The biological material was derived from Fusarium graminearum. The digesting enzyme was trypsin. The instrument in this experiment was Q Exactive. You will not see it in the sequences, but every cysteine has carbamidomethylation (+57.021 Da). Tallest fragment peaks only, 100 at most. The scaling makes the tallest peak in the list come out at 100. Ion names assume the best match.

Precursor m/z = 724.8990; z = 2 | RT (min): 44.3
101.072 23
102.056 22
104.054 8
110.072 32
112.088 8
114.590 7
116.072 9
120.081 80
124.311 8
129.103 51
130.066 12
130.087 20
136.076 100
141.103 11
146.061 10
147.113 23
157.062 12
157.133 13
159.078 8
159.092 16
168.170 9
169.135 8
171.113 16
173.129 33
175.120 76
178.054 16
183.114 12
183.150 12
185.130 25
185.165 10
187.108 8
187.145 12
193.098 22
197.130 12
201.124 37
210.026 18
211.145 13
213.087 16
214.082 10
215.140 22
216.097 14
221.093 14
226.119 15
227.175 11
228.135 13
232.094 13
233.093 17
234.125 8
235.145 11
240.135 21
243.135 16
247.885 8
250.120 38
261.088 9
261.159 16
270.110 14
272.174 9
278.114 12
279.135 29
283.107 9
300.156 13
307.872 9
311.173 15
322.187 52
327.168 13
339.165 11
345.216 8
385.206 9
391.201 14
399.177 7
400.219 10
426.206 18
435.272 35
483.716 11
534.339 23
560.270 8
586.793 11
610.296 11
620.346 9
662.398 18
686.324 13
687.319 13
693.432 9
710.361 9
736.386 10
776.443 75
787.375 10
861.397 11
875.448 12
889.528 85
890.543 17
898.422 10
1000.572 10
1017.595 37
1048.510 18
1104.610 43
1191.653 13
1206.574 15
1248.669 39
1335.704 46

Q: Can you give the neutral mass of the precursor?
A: The m/z less the proton mass (1.00728), all multiplied by 2, is 1447.783 Da.

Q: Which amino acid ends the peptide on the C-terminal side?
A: Arginine, R.

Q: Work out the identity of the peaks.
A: 175.120 y1 +R, 322.187 y2 +F, 435.272 y3 +I, 534.339 y4 +V, 662.398 y5 +Q, 776.443 y6 +N, 889.528 y7 +L, 1017.595 y8 +Q, 1104.610 y9 +S, 1191.653 y10 +S, 1248.669 y11 +G, 1335.704 y12 +S, 201.124 b2 +IS, 560.270 b6, 1000.572 y8-NH3, 183.114 b2-H2O, 240.135 b3-H2O, 327.168 b4-H2O, 898.422 b9-NH3, 173.129 a2, 214.082 internal-SGS-H2O, 232.094 internal-SGS, 101.072 immonium Q, 112.088 immonium R-NH3, 120.081 immonium F

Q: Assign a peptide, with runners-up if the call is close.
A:
  ISGSSQLNQVIFR - 0.99

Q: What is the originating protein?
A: Mitochondrial GTP/GDP carrier protein 1 (FUG_LOCUS541981, A0A2H3HHN7, Gibberella zeae), residues 47 to 59.

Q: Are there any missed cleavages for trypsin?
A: The peptide contains none.

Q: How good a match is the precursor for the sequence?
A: m/z (calc) = 724.8964; error = +3.5 ppm.

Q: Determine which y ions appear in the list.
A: y1, y2, y3, y4, y5, y6, y7, y8, y9, y10, y11 and y12.